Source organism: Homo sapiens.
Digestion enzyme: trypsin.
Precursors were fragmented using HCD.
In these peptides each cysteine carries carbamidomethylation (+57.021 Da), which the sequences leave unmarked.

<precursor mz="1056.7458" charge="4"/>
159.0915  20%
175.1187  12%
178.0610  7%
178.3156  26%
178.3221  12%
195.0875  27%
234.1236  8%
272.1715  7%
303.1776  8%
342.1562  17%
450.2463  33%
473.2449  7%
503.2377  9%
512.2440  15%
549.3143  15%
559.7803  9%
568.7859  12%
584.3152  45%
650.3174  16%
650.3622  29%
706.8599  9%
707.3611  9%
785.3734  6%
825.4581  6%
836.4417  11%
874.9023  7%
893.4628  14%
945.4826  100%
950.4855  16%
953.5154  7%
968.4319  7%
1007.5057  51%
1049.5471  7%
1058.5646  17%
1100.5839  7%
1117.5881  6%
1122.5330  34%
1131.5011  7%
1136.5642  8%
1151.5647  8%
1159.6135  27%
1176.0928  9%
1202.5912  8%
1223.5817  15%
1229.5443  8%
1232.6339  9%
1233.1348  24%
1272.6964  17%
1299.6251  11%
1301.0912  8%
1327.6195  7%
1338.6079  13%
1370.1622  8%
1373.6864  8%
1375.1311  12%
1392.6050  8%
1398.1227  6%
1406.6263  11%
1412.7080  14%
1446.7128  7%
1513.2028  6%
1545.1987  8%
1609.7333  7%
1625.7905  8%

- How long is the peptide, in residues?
  Its length is 36 residues.

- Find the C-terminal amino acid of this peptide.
  That is arginine (R).

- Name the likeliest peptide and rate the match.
  GHFLSGWHTIYLPDCRPLTVLCDM(+15.99)DTDGGGWTVFQR
ID confidence: almost certain, 99%

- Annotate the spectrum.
  y9 1007.5057 | y10 1122.5330 | y3 450.2463 | y5 650.3622 | b2 195.0875 | b21++ isotope 1233.1348 | imm W 159.0915 | b3 342.1562 | y8 950.4855 | b11++ 650.3174 | b9++ 512.2440 | y11 1223.5817 | y4 549.3143 | y7 893.4628 | b12 1412.7080 | y12 1338.6079 | y1 175.1187 | b10++ 568.7859 | y24++ 1406.6263 | y6 836.4417 | b11 1299.6251 | b9-H2O++ 503.2377 | b12++ isotope 707.3611 | b20++ 1176.0928 | b10-H2O++ 559.7803 | b21++ 1232.6339 | b12++ 706.8599 | b10 1136.5642 | b23++ 1370.1622 | y2 303.1776 | b7 785.3734 | y24-NH3++ 1398.1227

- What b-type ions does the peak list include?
  b2, b3, b7, b9, b10, b11, b12, b20, b21 and b23.

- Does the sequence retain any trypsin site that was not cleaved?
  It has none.